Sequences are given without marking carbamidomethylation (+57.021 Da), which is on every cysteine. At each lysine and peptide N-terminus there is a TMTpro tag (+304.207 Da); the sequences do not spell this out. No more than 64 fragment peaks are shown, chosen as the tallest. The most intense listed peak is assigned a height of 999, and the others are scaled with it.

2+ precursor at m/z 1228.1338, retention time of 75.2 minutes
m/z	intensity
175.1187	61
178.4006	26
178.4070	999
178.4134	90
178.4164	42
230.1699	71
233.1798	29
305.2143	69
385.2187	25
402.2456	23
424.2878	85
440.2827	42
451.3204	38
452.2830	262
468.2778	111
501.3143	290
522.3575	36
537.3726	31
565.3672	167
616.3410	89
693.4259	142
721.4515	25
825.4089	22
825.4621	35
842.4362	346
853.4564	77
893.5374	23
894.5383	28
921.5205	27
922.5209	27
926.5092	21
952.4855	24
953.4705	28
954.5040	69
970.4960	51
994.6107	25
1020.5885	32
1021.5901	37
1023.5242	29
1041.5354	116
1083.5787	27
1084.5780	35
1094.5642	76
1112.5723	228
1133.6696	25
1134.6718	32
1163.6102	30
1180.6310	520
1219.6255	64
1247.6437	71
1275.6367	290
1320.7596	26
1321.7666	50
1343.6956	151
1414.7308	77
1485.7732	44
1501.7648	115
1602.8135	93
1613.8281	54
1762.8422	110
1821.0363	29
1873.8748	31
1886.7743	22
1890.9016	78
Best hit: FLQCTSAYPLQPEDVNLR (confidence 99%)
Precursor error: -0.3 ppm | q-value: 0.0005 | From protein: N-acetylneuraminate-9-phosphate synthase (NANS, Q9NR45) | Species: Homo sapiens | Specificity: one end was not made by the enzyme
What each peak is:
- y1, 175.1187
- whole tag, 305.2143
- y3-NH3, 385.2187
- y3, 402.2456
- a1, 424.2878
- b1, 452.2830
- y4, 501.3143
- a2, 537.3726
- b2, 565.3672
- y5, 616.3410
- b3, 693.4259
- y7-NH3, 825.4089
- a4, 825.4621
- y7, 842.4362
- b4, 853.4564
- a5, 926.5092
- y8-H2O, 952.4855
- y8-NH3, 953.4705
- b5, 954.5040
- y8, 970.4960
- b6-H2O, 1023.5242
- b6, 1041.5354
- y9, 1083.5787
- a7, 1084.5780
- b7-H2O, 1094.5642
- b7, 1112.5723
- y10-NH3, 1163.6102
- y10, 1180.6310
- prec-NH3²⁺, 1219.6255
- a8, 1247.6437
- b8, 1275.6367
- y11, 1343.6956
- y12, 1414.7308
- b10, 1485.7732
- y13, 1501.7648
- y14, 1602.8135
- b11, 1613.8281
- y15, 1762.8422
- y16-NH3, 1873.8748
- y16, 1890.9016

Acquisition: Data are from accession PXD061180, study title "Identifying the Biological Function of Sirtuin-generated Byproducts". The biological material was derived from Homo sapiens. Experimental condition: strain: HCT116; material: cell lysate; extract: soluble fraction after 48-58 °C heat gradient; multiplexed treatments: water control, O-acetyl-ADP-ribose, ADP-ribose, nicotinamide, NAD, AMP (1 mM each). The peptides result from digestion with trypsin. Spectra from Orbitrap Fusion Lumos, fragmentation method HCD.